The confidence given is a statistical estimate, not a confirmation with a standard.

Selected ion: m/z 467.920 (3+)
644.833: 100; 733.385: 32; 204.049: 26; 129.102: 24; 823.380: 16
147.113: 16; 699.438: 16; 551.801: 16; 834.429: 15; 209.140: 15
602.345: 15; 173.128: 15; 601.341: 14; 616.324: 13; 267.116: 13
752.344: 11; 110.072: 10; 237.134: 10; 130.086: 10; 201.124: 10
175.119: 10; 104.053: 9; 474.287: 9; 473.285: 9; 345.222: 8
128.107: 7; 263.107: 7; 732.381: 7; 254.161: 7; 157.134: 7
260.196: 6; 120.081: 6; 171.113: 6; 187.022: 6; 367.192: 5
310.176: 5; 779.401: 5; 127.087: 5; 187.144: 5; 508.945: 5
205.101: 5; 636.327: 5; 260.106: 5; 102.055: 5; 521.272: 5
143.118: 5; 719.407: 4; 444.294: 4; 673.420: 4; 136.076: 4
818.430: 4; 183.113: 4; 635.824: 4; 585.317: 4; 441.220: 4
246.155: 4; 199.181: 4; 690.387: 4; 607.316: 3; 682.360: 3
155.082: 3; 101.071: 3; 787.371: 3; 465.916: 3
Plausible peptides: {"IGEQRTGSEVIGR": "near certain, 99%"}
Mods: none
Theoretical neutral mass: 1400.7372 Da
Bonds covered: 7 of 12
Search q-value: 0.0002
Neutral mass: 1400.738 Da
Residues whose order the peaks leave open: Q4-R5, T6-E9, I11-G12
Matched peaks:
m/z 101.071: Q immonium
m/z 102.055: E immonium
m/z 143.118: a2
m/z 171.113: b2
m/z 175.119: y1
m/z 345.222: y3
m/z 444.294: y4
m/z 551.801: y10²⁺
m/z 607.316: y11-H2O²⁺
m/z 616.324: y11²⁺
m/z 635.824: y12-H2O²⁺
m/z 636.327: y12-NH3²⁺
m/z 644.833: y12²⁺
m/z 818.430: y8

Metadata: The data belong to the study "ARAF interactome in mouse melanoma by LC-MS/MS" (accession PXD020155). Taxonomy: Mus musculus. Conditions of this sample: strain: NRAS-mutated mouse melanoma cells; material: cultured melanoma cells; medium: HAM F-12 with 10% fetal bovine serum; extract: anti-ARAF immunoprecipitation, on-bead tryptic digest. The enzyme used for digestion was trypsin. Instrument used: Q Exactive HF-X. Fragmentation used: HCD.